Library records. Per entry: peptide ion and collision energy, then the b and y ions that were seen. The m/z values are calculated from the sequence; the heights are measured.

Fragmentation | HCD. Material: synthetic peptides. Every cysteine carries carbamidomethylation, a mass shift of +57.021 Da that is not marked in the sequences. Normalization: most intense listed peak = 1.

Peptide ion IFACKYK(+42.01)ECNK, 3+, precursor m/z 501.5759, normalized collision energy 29
1171.523;0.04 y8
1011.493;0.12 y7
883.398;0.26 y6
720.334;0.12 y5
695.318;0.98 y10++
621.784;1.00 y9++
586.265;0.35 y8++
550.229;0.08 y4
506.250;0.14 y7++
421.186;0.07 y3
261.160;0.16 b2
147.113;0.08 y1

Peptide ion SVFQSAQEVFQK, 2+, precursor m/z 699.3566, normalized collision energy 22
1251.600;0.04 b11
1211.605;0.14 y10
1123.542;0.03 b10
1064.537;0.18 y9
976.473;0.11 b9
936.479;0.49 y8
877.405;0.06 b8
849.446;0.19 y7
778.409;0.16 y6
748.362;0.03 b7
650.351;0.10 y5
620.304;0.05 b6
606.306;1.00 y10++
549.267;0.07 b5
532.772;0.11 y9++
521.308;0.09 y4
462.235;0.10 b4
422.240;0.29 y3
334.176;0.12 b3
275.171;0.08 y2
187.108;0.14 b2
147.113;0.09 y1

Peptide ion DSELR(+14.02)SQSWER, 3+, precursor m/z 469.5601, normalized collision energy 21
792.363;0.03 y6
646.323;0.10 y10++
615.310;0.02 b5
602.807;1.00 y9++
577.273;0.18 y4
538.286;0.64 y8++
490.241;0.07 y3
481.744;0.20 y7++
459.220;0.02 b8++
415.704;0.03 b7++
396.685;0.01 y6++
332.109;0.04 b3
308.158;0.02 b5++
304.162;0.03 y2
289.140;0.02 y4++
203.066;0.17 b2
175.119;0.01 y1

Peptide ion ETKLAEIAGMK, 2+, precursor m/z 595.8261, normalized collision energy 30
1044.539;0.04 b10
960.555;0.19 y9
832.460;0.81 y8
719.376;1.00 y7
672.356;0.02 b6
648.339;0.27 y6
531.305;0.21 y10++
519.296;0.19 y5
480.781;0.39 y9++
472.277;0.17 b4
406.212;0.17 y4
359.193;0.04 b3
335.175;0.18 y3
278.153;0.07 y2
231.098;0.02 b2
147.113;0.28 y1

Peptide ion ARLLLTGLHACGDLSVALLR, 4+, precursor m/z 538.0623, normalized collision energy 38
1046.647;0.05 b10
975.610;0.11 b9
838.551;0.30 b8
789.925;0.03 b15++
746.409;0.08 b14++
725.467;0.08 b7
689.867;0.77 b13++
658.425;0.16 y6
632.353;0.08 b12++
603.842;0.13 b11++
571.393;0.30 y5
567.398;0.10 b5
523.827;0.20 b10++
488.309;0.28 b9++
472.324;1.00 y4
454.314;0.08 b4
401.287;0.31 y3
288.203;0.28 y2
284.202;0.02 b5++
175.119;0.43 y1

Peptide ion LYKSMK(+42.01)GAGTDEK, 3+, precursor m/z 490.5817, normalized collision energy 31
1065.488;0.64 y10
978.456;0.13 y9
850.449;0.07 b7
847.416;0.22 y8
793.428;0.04 b6
678.827;0.80 y12++
677.310;1.00 y7
662.316;0.02 b12++
623.322;0.12 b5
620.289;0.28 y6
597.795;0.38 b11++
597.295;0.85 y11++
549.251;0.61 y5
424.211;0.07 y8++
405.250;0.07 b3
391.182;0.13 y3
277.155;0.14 b2
276.155;0.52 y2
147.113;0.21 y1

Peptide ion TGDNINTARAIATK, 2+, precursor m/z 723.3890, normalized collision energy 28
1299.665;0.29 b13
1287.702;0.02 y12
1198.617;0.61 b12
1172.675;0.05 y11
1127.580;0.53 b11
1058.632;0.18 y10
1014.496;0.17 b10
945.548;0.89 y9
943.459;0.10 b9
831.505;0.28 y8
730.457;0.23 y7
716.321;0.04 b7
672.865;0.23 y13++
659.420;0.12 y6
650.336;0.14 b13++
644.354;0.31 y12++
615.273;0.04 b6
599.812;0.19 b12++
586.841;1.00 y11++
564.294;0.10 b11++
529.819;0.06 y10++
507.752;0.34 b10++
503.319;0.12 y5
501.230;0.33 b5
472.233;0.05 b9++
432.282;0.11 y4
388.146;0.40 b4
319.198;0.81 y3
274.103;0.14 b3
248.160;0.86 y2
159.076;0.08 b2
147.113;0.46 y1

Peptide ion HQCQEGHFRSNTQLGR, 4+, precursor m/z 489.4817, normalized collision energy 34
845.397;0.04 y14++
805.847;0.04 b13++
775.406;0.09 y7
765.382;0.15 y13++
741.818;0.08 b12++
740.278;0.14 b6
701.353;0.38 y12++
691.294;0.10 b11++
683.257;0.11 b5
636.831;1.00 y11++
608.321;0.61 y10++
574.331;0.05 y5
563.934;0.09 y14+++
554.214;0.21 b4
539.791;0.99 y9++
537.567;0.05 b13+++
494.881;0.05 b12+++
473.283;0.16 y4
467.904;0.05 y12+++
466.257;0.18 y8++
461.199;0.04 b11+++
439.172;0.06 b7++
426.155;0.12 b3
424.890;0.14 y11+++
405.883;0.30 y10+++
345.224;0.44 y3
287.669;0.04 y5++
277.611;0.04 b4++
266.125;0.29 b2
232.140;0.25 y2
175.119;0.24 y1

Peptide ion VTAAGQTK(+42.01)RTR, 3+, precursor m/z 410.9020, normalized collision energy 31
566.315;0.77 y10++
515.791;1.00 y9++
480.273;0.31 y8++
444.754;0.14 y7++
416.243;0.01 y6++
276.167;0.02 y2
201.123;0.07 b2
175.119;0.05 y1

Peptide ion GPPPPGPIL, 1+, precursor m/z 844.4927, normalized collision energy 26
787.471;0.05 y8
713.398;0.11 b8
690.419;1.00 y7
593.366;0.33 y6
503.261;0.11 b6
496.313;0.08 y5
446.240;0.03 b5
349.187;0.12 b4
252.134;0.08 b3
155.081;0.05 b2

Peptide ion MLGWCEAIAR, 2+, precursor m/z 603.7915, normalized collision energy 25
1075.535;0.08 y9
962.451;1.00 y8
961.427;0.01 b8
905.430;0.12 y7
848.343;0.01 b7
719.350;0.50 y6
648.263;0.02 b5
559.320;0.13 y5
538.271;0.19 y9++
488.233;0.05 b4
481.729;0.07 y8++
453.219;0.07 y7++
430.277;0.07 y4
360.179;0.03 y6++
359.240;0.03 y3
302.153;0.12 b3
246.156;0.07 y2
245.132;0.30 b2
175.119;0.03 y1

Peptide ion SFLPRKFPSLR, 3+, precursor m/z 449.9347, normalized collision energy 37
747.451;0.14 y6
729.441;0.05 b6
630.882;0.17 y10++
619.356;0.12 y5
557.348;0.77 y9++
500.806;1.00 y8++
472.288;0.36 y4
452.280;0.06 y7++
375.235;0.12 y3
365.224;0.04 b6++
288.203;0.03 y2
236.648;0.06 y4++
235.108;0.23 b2
175.119;0.30 y1

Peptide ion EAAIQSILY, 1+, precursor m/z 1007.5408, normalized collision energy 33
826.467;0.02 b8
713.383;0.12 b7
623.340;0.04 y5
600.299;0.34 b6
513.267;0.22 b5
385.208;0.59 b4
295.165;0.11 y2
272.124;1.00 b3
201.087;0.20 b2
182.081;0.02 y1